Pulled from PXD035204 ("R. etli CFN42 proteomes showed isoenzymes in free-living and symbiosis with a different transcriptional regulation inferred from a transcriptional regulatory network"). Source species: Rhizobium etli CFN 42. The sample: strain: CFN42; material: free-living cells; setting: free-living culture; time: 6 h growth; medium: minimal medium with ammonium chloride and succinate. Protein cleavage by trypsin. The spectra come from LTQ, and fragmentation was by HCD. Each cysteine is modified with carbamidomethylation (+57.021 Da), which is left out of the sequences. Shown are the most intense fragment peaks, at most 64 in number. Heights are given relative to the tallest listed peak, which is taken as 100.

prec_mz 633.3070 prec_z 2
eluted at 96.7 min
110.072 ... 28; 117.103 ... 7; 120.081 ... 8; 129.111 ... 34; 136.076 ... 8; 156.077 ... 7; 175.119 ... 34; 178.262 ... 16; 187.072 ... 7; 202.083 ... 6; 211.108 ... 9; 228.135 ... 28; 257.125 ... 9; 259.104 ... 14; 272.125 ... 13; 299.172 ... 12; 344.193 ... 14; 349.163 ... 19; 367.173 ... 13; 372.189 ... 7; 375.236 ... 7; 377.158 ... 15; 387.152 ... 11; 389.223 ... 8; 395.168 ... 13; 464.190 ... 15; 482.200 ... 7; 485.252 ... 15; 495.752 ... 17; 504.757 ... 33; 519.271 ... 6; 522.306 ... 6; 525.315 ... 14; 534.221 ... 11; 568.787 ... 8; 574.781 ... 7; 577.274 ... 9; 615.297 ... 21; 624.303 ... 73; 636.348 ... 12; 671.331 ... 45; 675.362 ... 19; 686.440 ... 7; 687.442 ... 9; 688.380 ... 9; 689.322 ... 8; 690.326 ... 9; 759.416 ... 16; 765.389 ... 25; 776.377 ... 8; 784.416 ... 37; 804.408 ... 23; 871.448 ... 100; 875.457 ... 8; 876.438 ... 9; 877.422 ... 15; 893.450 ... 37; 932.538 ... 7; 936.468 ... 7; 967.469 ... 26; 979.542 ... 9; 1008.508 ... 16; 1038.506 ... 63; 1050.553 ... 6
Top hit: EGAHSIWYFR - 99%
Modified residues: none | Chemical formula: C60H80N16O15 | Monoisotopic mass: 1264.5989 Da | Error: +0.4 ppm | Bond coverage: 8 of 9 | Source protein: Probable ferredoxin reductase protein (RHE_CH01347, Q2KAI5) | Measured neutral mass: 1264.599 Da | Residues the ladder does not order: Y8-F9
What each peak is: 175.119 y1; 485.252 y3; 671.331 y4; 784.416 y5; 871.448 y6; 1008.508 y7; 504.757 y7++; 568.787 y9++; 187.072 b2; 395.168 b4; 482.200 b5; 495.752 y7-H2O++; 377.158 b4-H2O; 464.190 b5-H2O; 577.274 b6-H2O; 367.173 a4; 624.303 precursor-H2O++; 110.072 imm(H); 120.081 imm(F); 136.076 imm(Y)
Likely interfering peptide: SGGGLQENFTVR, charge 2, m/z 632.82; its peaks: 202.083 b3; 259.104 b4; 372.189 b5; 375.236 y3; 522.306 y4; 636.348 y5; 765.389 y6; 893.450 y7